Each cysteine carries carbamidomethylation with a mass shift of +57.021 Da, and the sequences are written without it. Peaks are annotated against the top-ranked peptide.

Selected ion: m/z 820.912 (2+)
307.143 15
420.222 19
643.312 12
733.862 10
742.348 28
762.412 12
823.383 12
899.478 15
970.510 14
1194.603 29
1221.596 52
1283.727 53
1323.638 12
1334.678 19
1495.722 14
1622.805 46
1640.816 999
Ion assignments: y2 (307.143) | y3 (420.222) | y6 (762.412) | y7 (899.478) | y8 (970.510) | y10 (1194.603) | y11 (1323.638) | b7 (742.348) | b11 (1221.596) | b12 (1334.678) | parent (1640.816)
Suggested sequence: FGLESHAHTIQICK
Estimated confidence: high, 99%
Runners-up: none
Formula: C72H113N21O21S; Backbone bonds with an ion: 7 of 13; Stretches of unproven order: F1-L3, S5-H6, T9-Q11, C13-K14

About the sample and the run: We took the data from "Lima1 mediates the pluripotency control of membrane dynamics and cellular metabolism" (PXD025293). Sample organism: Mus musculus. Recorded for this sample: treatment: proximity-dependent biotinylation of Lima1 interactors; extract: anti-biotin antibody enrichment of biotinylated peptides. Peptides were produced with trypsin as the protease. Instrument of acquisition: timsTOF Pro. Where isotope peaks gave a fragment's charge, it was converted to its singly charged m/z.